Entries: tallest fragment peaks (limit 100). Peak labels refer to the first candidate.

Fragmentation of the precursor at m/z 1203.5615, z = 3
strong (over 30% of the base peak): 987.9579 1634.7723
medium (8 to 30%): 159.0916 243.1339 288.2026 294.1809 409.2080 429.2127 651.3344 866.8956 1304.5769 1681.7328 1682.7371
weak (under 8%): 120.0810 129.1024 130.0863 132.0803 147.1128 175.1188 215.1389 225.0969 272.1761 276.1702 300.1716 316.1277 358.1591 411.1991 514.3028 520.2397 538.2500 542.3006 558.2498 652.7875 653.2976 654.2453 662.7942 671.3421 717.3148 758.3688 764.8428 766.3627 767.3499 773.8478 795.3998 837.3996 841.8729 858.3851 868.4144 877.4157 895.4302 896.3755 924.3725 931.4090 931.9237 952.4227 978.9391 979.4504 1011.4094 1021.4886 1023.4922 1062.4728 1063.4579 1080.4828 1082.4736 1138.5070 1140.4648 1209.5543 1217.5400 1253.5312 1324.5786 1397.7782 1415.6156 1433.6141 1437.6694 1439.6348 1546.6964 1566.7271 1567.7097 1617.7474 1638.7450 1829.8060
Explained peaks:
  147.1128 y1+ +K
  294.1809 y2+ +F
  409.2080 y3+ +D
  538.2500 y4+ +E
  651.3344 y5+ +I
  766.3627 y6+ +D
  837.3996 y7+ +A
  952.4227 y8+ +D
  1080.4828 y9+ +Q
  1217.5400 y10+ +H
  1304.5769 y11+ +S
  652.7875 y11++
  1433.6141 y12+ +E
  717.3148 y12++
  1546.6964 y13+ +L
  773.8478 y13++
  866.8956 y14++ +W
  931.4090 y15++ +E
  987.9579 y16++ +I
  1634.7723 b14+
  129.1024 y1-H2O+
  130.0863 y1-NH3+
  276.1702 y2-H2O+
  520.2397 y4-H2O+
  1062.4728 y9-H2O+
  1063.4579 y9-NH3+
  1415.6156 y12-H2O+
  764.8428 y13-H2O++
  858.3851 y14-NH3++
  978.9391 y16-H2O++
  979.4504 y16-NH3++
  1566.7271 y26-NH3++
  1617.7474 b14-NH3+
  215.1389 internal IE-CO
  225.0969 internal SH
  243.1339 internal IE
  272.1761 internal WL-CO
  300.1716 internal WL
  316.1277 internal EW
  358.1591 internal VEE
  411.1991 internal IEW-H2O
  429.2127 internal IEW
  542.3006 internal IEWL
  120.0810 imm. F
  159.0916 imm. W
Possible identities:
1. SEDKETMEKAVEEKIEWLESHQDADIEDFK, 99%
Formula: C155H238N38O59S
Monoisotopic mass: 3607.6512 Da
Matched intensity: 79%
Bond coverage: 16 of 29
Protein match: Endoplasmic reticulum chaperone BiP (HSPA5, P11021)
Protein positions: 588-617
Protein's organism: Homo sapiens
Neutral mass: 3607.663 Da
Order taken from the database: S1-K14

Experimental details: Species of origin: Homo sapiens. The fragmentation method was HCD.